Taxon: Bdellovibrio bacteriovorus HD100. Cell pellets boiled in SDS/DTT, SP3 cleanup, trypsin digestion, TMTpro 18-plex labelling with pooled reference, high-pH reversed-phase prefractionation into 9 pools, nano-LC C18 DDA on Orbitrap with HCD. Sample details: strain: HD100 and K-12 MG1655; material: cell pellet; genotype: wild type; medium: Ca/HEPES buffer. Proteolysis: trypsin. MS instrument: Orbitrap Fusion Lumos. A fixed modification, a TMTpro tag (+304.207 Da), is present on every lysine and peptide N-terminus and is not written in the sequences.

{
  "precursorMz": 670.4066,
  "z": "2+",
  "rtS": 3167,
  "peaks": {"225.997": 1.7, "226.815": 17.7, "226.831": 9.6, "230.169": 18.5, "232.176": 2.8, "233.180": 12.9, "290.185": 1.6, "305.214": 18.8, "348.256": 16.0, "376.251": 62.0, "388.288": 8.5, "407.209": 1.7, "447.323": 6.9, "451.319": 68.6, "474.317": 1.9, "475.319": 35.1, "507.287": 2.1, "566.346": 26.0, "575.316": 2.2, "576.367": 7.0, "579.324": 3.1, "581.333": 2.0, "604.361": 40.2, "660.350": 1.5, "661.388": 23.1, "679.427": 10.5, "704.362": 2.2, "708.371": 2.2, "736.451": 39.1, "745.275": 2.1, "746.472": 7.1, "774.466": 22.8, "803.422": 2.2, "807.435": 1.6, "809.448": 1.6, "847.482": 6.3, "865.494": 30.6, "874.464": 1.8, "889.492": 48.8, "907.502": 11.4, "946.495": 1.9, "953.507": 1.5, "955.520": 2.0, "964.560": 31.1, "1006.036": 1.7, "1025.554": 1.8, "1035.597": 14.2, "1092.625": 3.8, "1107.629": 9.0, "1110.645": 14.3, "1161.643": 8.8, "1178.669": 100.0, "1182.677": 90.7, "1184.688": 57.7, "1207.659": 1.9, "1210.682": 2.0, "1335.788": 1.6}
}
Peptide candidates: {"AVEGLDK": "firm"}
Modified residues: only the fixed ones | Molecular formula: C47[13C]14H104N10[15N]4O18 | Calculated monoisotopic mass: 1338.8004 Da | Precursor error: -1.3 ppm | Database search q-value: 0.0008 | Observed mass: 1338.799 Da | Stretches of unproven order: none
What each peak is:
305.21 intact tag
348.26 a1
376.25 b1
447.32 a2
451.32 y1
475.32 b2
566.35 y2
576.37 a3
604.36 b3
661.39 b4
679.43 y3
736.45 y4
746.47 a5
774.47 b5
847.48 y5-18
865.49 y5
889.49 b6
964.56 y6